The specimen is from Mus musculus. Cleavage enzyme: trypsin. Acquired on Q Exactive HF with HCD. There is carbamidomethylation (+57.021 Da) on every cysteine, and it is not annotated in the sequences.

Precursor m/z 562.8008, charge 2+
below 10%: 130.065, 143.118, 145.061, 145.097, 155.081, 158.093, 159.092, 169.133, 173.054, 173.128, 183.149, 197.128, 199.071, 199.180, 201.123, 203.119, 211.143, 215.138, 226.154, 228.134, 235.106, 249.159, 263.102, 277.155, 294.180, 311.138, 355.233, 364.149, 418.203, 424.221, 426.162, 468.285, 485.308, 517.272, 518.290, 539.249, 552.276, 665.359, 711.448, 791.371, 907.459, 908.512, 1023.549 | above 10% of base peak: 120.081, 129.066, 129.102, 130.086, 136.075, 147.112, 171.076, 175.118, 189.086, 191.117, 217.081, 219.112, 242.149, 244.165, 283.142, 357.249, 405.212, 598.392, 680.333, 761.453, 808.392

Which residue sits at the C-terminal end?
K, that is, lysine.

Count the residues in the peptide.
Length: 9 residues.

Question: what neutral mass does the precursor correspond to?
(m/z − 1.00728) × 2 = 1123.587 Da.

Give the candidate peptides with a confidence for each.
TDFYLQLPK [99%]

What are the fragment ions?
120.08 [F immonium], 244.17 [y(2)], 136.08 [Y immonium], 217.08 [b(2)], 129.10 [y(1)-H2O], 189.09 [a(2)], 405.21 [YLQ internal], 147.11 [y(1)], 283.14 [FY-CO internal], 242.15 [LQ internal], 598.39 [y(5)], 761.45 [y(6)], 357.25 [y(3)], 130.09 [y(1)-NH3], 235.11 [DF-CO internal], 311.14 [FY internal], 226.15 [y(2)-H2O], 364.15 [b(3)], 552.28 [FYLQ internal], 249.16 [YL-CO internal], 424.22 [FYL internal], 263.10 [DF internal], 355.23 [LQL internal], 277.16 [YL internal], 183.15 [LP-CO internal], 485.31 [y(4)], 426.16 [DFY internal], 468.29 [y(4)-NH3], 539.25 [DFYL internal], 1023.55 [y(8)], 211.14 [LP internal], 199.07 [b(2)-H2O]

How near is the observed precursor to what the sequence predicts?
Since the calculated m/z is 562.8030, the error works out to -3.8 ppm.

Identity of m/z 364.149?
Assignment for m/z 364.149: b(3), i.e. the first 3 residues (TDF), charge 1+.

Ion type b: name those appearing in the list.
b2 and b3.

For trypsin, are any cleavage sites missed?
No missed sites.